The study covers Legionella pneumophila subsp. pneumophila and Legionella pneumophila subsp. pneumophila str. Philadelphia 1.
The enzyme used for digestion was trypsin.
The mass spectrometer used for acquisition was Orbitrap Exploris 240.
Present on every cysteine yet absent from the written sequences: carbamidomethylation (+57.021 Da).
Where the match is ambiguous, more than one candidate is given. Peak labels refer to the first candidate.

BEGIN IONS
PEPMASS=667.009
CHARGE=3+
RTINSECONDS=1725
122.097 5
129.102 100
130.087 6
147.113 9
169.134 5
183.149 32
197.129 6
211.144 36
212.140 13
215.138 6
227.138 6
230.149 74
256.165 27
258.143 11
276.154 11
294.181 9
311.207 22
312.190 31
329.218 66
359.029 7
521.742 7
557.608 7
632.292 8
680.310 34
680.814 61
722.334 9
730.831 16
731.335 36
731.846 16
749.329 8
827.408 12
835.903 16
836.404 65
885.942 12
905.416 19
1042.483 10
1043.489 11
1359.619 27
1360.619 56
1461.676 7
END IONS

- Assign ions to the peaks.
  129.102,y1-H2O
130.087,y1-NH3
147.113,y1
169.134,int VP-CO
183.149,int PL-CO
197.129,int VP
211.144,int PL
212.140,b2-H2O
215.138,int LT
230.149,b2
258.143,y2-H2O
276.154,y2
311.207,b3-H2O
312.190,b3-NH3
329.218,b3
521.742,y9²⁺
557.608,y15³⁺
680.310,y12²⁺
730.831,y13²⁺
749.329,y6
835.903,y15²⁺
905.416,y8
1042.483,y9
1043.489,y9 isotope
1359.619,y12

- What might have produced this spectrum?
  TKVPLTPGYHGVEQSEEK (prob. 0.99)